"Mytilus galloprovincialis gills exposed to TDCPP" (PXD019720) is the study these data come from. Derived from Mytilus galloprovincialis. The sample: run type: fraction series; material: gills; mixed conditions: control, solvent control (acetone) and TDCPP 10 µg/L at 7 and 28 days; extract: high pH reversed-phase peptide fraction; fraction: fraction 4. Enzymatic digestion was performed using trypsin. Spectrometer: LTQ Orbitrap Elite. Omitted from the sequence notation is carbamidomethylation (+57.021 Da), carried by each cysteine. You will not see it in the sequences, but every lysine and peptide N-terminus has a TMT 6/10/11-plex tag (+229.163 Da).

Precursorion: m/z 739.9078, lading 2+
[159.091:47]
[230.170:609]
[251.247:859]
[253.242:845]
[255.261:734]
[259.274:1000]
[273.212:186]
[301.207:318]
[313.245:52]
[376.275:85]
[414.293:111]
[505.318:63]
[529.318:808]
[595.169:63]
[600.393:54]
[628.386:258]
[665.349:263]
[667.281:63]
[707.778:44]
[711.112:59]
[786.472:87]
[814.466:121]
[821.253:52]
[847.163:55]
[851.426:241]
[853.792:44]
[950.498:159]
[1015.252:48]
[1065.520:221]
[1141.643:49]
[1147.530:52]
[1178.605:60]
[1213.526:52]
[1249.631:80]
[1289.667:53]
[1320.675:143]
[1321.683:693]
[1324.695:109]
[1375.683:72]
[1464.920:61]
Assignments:
159.09: immonium W
230.17: intact tag
273.21: a1
301.21: b1
376.28: y1
414.29: b2
505.32: y2
529.32: b3
600.39: a4
628.39: b4
665.35: y3
786.47: a5
814.47: b5
851.43: y4
950.50: y5
1065.52: y6
1178.61: y7
Plausible peptides: {"AIDVWCEK": "secure"}
Formula: C61[13C]8H109N13[15N]2O18S | Bond coverage: 7 of 7 | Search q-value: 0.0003 | From protein: Outer dynein arm-docking complex subunit 4 (MGAL_10B020476, A0A8B6DRX3) | Neutral mass: 1477.801 Da | Residues whose order the peaks leave open: none